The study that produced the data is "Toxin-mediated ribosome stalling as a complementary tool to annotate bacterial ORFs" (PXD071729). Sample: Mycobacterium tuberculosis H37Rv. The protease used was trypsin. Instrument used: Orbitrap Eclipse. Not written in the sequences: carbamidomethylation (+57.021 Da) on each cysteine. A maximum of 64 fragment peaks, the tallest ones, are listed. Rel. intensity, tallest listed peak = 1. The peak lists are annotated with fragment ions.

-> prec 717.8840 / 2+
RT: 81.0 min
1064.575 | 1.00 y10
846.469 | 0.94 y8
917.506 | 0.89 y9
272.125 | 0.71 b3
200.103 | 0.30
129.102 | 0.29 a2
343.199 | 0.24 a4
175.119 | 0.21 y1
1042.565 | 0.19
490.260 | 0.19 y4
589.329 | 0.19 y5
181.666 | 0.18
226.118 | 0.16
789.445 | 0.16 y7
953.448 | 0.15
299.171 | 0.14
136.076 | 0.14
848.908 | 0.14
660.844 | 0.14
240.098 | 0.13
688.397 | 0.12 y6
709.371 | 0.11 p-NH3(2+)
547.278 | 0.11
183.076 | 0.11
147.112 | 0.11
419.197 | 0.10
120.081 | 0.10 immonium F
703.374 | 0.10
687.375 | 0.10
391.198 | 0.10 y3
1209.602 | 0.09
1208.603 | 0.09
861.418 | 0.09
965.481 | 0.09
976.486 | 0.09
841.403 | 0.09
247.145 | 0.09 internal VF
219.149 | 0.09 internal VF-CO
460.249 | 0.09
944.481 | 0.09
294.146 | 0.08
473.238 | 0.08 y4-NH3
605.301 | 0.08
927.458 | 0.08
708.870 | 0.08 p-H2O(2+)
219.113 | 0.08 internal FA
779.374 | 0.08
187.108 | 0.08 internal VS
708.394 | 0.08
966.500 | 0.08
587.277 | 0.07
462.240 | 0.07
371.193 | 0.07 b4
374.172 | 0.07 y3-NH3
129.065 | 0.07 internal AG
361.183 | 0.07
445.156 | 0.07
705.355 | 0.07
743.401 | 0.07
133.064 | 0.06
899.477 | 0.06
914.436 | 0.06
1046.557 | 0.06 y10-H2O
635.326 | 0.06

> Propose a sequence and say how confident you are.
1) VGDVFAGTVVVSER, 99%

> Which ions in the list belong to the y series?
y1, y3, y4, y5, y6, y7, y8, y9 and y10.

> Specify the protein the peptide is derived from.
Possible conserved membrane protein (Rv3695, O69663), residues 138 to 151.